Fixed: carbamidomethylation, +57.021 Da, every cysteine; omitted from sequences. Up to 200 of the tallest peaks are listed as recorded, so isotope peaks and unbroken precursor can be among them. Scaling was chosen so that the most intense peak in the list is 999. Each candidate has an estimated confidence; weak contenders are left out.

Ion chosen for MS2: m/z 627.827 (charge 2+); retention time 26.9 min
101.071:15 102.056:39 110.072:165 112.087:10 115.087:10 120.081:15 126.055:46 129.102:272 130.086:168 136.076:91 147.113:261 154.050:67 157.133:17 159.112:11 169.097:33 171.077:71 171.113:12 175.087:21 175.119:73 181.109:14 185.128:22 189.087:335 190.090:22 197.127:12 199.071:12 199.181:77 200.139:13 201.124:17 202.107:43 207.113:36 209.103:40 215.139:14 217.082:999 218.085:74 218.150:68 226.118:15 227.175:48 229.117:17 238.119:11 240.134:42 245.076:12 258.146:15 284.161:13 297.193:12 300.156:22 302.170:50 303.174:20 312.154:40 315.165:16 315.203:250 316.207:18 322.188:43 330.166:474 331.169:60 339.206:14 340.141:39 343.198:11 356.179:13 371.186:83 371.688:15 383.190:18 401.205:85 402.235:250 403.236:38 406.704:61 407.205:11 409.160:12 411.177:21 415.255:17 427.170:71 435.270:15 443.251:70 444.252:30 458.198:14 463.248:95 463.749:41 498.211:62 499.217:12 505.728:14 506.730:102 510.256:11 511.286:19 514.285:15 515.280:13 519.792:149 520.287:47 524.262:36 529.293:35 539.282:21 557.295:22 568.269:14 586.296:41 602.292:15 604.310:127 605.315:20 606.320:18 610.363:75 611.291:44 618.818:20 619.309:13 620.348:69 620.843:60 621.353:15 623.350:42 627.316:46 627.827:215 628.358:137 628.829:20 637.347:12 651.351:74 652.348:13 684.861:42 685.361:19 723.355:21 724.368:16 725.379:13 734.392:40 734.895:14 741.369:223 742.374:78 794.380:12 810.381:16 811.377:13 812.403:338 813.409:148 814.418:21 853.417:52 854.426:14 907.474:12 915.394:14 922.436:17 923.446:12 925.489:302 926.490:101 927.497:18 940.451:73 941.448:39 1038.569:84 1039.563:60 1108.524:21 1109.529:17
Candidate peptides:
1. SEILAHW[Oxidation]SPAK, probability 90%
PTMs: oxidation on W7
Chemical formula: C57H87N15O17
Monoisotopic mass: 1253.6404 Da
Explained intensity: 78%
Bond coverage: 9 of 10
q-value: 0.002
Organism: Homo sapiens
Neutral mass: 1253.639 Da
Peak identities: 102.056 [imm E]; 110.072 [imm H]; 129.102 [y1-H2O]; 130.086 [y1-NH3]; 147.113 [y1]; 157.133 [int LA-CO]; 169.097 [int PA]; 181.109 [int AH-CO]; 185.128 [int LA]; 189.087 [a2]; 190.090 [a2 iso1]; 199.071 [b2-H2O]; 199.181 [int IL-CO]; 200.139 [y2-H2O]; 201.124 [y2-NH3]; 209.103 [int AH]; 217.082 [b2]; 218.085 [b2 iso1]; 218.150 [y2]; 227.175 [int IL]; 297.193 [y3-H2O]; 302.170 [a3]; 303.174 [a3 iso1]; 312.154 [b3-H2O]; 315.203 [y3]; 316.207 [y3 iso1]; 322.188 [int LAH]; 330.166 [b3]; 331.169 [b3 iso1]; 340.141 [int HW[Oxidation]]; 371.186 [y6^2+]; 371.688 [y6^2+ iso1]; 402.235 [y4]; 403.236 [y4 iso1]; 406.704 [y7^2+]; 407.205 [y7^2+ iso1]; 409.160 [int HW[Oxidation]S-H2O]; 411.177 [int AHW[Oxidation]]; 415.255 [a4]; 427.170 [int HW[Oxidation]S]; 435.270 [int ILAH]; 443.251 [b4]; 444.252 [b4 iso1]; 463.248 [y8^2+]; 463.749 [y8^2+ iso1]; 498.211 [int AHW[Oxidation]S]; 499.217 [int AHW[Oxidation]S iso1]; 510.256 [b9-H2O^2+]; 514.285 [b5]; 519.792 [y9^2+]; 524.262 [int LAHW[Oxidation]]; 586.296 [y5-H2O]; 604.310 [y5]; 605.315 [y5 iso1]; 618.818 [p-H2O^2+]; 619.309 [p-NH3^2+]; 623.350 [a6]; 627.827 [p^2+]; 651.351 [b6]; 723.355 [y6-H2O]; 741.369 [y6]; 742.374 [y6 iso1]; 812.403 [y7]; 813.409 [y7 iso1]; 814.418 [y7 iso2]; 853.417 [b7]; 854.426 [b7 iso1]; 907.474 [y8-H2O]; 922.436 [b8-H2O]; 923.446 [b8-H2O iso1]; 925.489 [y8]; 926.490 [y8 iso1]; 927.497 [y8 iso2]; 940.451 [b8]; 941.448 [b8 iso1]; 1038.569 [y9]

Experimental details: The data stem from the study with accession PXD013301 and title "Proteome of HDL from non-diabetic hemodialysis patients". This sample is of Homo sapiens origin. The proteins were cleaved with trypsin. Measurements were performed with Q Exactive as the instrument.